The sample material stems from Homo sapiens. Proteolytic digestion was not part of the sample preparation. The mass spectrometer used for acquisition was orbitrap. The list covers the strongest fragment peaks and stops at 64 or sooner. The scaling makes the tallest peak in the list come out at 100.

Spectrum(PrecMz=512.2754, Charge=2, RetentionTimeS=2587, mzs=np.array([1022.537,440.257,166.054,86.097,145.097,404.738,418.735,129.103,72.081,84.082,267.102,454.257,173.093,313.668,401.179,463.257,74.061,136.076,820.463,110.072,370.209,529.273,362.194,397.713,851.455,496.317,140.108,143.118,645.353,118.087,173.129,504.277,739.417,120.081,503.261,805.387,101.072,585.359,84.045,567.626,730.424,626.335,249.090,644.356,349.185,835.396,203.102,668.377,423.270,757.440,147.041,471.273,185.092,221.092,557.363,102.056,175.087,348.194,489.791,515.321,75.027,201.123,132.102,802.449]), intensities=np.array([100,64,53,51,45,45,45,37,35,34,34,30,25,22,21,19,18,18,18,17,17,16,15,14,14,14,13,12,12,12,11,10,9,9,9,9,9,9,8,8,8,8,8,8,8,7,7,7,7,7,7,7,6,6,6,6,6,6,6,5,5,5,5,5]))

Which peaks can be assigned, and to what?
166.054 = y1, 267.102 = y2, 851.455 = y7, 173.093 = b2, 515.321 = b5, 644.356 = b6, 757.440 = b7, 203.102 = y2-64, 249.090 = y2-18, 74.061 = a1, 145.097 = a2, 84.045 = Imm-E-18, 84.082 = Imm-K-17, 86.097 = Imm-L/I, 102.056 = Imm-E

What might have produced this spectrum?
  TATKIEITM(ox), high, 99%

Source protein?
Cysteine and histidine-rich domain-containing protein 1 (CHORDC1, Q9UHD1), residues 296 to 304.

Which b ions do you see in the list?
b2, b5, b6 and b7.

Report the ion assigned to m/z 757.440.
The annotation at m/z 757.440 is b7, which stands for the first 7 residues (TATKIEI), charge 1+.

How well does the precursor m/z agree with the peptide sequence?
The expected m/z is 512.2732, making the error +4.3 ppm.